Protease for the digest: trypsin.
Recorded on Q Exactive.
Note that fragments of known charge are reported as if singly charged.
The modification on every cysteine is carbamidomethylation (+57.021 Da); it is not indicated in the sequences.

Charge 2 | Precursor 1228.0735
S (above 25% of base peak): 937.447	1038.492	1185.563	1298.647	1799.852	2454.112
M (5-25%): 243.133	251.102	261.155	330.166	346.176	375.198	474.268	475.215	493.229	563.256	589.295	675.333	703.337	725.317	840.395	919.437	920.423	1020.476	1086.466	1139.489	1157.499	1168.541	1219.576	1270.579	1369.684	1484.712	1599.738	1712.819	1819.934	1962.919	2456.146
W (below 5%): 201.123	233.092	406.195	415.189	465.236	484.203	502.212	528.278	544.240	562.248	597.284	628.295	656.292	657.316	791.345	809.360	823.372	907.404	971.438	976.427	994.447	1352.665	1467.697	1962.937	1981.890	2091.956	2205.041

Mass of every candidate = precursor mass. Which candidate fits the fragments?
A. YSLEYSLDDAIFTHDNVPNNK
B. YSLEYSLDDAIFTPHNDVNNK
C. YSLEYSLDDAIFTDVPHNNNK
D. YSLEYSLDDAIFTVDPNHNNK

The answer is B. For the b and y ions, the match counts are 21 for A, 26 for B, 21 for C and 21 for D.

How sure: high, 99%
Labelled peaks: 201.123 = internal SL, 233.092 = b2-H2O, 243.133 = internal LE, 251.102 = b2, 261.155 = y2, 330.166 = internal SLE, 346.176 = b3-H2O, 375.198 = y3, 406.195 = internal LEY, 465.236 = a4, 474.268 = y4, 475.215 = b4-H2O, 493.229 = b4, 563.256 = internal PHNDV, 589.295 = y5, 628.295 = a5, 656.292 = b5, 703.337 = y6, 725.317 = b6-H2O, 823.372 = y7-NH3, 840.395 = y7, 919.437 = y8-H2O, 920.423 = y8-NH3, 937.447 = y8, 971.438 = b8, 1020.476 = y9-H2O, 1038.492 = y9, 1086.466 = b9, 1139.489 = b10-H2O, 1157.499 = b10, 1168.541 = y10-NH3, 1185.563 = y10, 1270.579 = b11, 1298.647 = y11, 1352.665 = y12-NH3, 1369.684 = y12, 1467.697 = y13-NH3, 1484.712 = y13, 1599.738 = y14, 1712.819 = y15, 1799.852 = y16, 1962.919 = y17, 1981.890 = b17, 2091.956 = y18, 2205.041 = y19